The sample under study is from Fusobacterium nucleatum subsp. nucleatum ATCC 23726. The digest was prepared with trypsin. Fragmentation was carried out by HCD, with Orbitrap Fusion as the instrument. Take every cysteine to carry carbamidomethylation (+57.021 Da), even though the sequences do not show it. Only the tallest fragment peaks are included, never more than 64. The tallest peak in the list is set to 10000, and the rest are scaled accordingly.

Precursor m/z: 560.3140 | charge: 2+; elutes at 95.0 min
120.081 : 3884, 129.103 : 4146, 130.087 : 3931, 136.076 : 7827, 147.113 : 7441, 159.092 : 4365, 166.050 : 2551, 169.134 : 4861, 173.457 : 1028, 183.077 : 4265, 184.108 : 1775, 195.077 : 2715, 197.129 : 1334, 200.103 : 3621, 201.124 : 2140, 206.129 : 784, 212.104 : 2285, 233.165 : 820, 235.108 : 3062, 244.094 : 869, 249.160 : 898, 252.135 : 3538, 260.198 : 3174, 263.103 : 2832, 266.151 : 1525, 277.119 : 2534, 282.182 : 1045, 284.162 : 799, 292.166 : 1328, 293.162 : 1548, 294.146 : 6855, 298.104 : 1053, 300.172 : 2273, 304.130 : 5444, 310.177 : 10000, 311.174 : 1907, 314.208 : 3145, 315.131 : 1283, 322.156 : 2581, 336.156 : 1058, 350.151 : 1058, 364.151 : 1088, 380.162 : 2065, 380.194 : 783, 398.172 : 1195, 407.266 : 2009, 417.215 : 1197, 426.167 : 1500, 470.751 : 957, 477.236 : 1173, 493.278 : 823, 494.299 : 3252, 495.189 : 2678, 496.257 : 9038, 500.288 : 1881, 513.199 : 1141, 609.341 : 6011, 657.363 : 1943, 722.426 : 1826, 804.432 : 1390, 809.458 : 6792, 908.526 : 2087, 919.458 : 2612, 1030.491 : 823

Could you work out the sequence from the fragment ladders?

A neutral mass of 1118.613 Da follows from the precursor at m/z 560.3140 with charge 2+.

Reading the y ions from the C-terminus, with water plus a proton (19.018) as the start:
y1 147.113: +128.095 = K
y2 310.177: +163.064 = Y
y3 496.257: +186.080 = W
y4 609.341: +113.084 = L/I
y5 722.426: +113.085 = L/I
y6 809.458: +87.032 = S
y7 908.526: +99.068 = V
Last y ion to whole peptide (MH+): 211.09 = a gap (could be N + P, in either order)

The b-ion series, read from the N-terminus, with a start of 1.007 (one proton):
b2 212.104: +211.097 = a gap (could be N + P, in either order)
b3 311.174: +99.070 = V

Together the steps give [211.097]VSLLWYK, with each open stretch written as its mass. Leu and Ile weigh the same, so both are written L.

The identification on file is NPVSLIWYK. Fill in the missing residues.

Gap 211.097 -> NP (211.096)
Whole peptide: calculated 1118.612 Da, measured 1118.613.

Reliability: secure, 99%
Assigned peaks: [(147.113, "y1"), (310.177, "y2"), (496.257, "y3"), (609.341, "y4"), (722.426, "y5"), (809.458, "y6"), (908.526, "y7"), (212.104, "b2"), (311.174, "b3"), (129.103, "y1-18"), (130.087, "y1-17"), (292.166, "y2-18"), (195.077, "b2-17"), (293.162, "b3-18"), (294.146, "b3-17"), (380.194, "b4-18"), (493.278, "b5-18"), (184.108, "a2"), (169.134, "int. PV-28"), (197.129, "int. PV"), (201.124, "int. SL"), (266.151, "int. PVS-18"), (284.162, "int. PVS"), (300.172, "int. IW"), (314.208, "int. SLI"), (322.156, "int. WY-28"), (350.151, "int. WY"), (500.288, "int. SLIW"), (136.076, "immonium Y"), (159.092, "immonium W")]
Apparently also in the isolation window: AQDFYSFLK (2+, m/z 559.78): b2 200.103, y2 260.198, b3 315.131, y3 407.266, y4 494.299, y5 657.363, y6 804.432, y7 919.458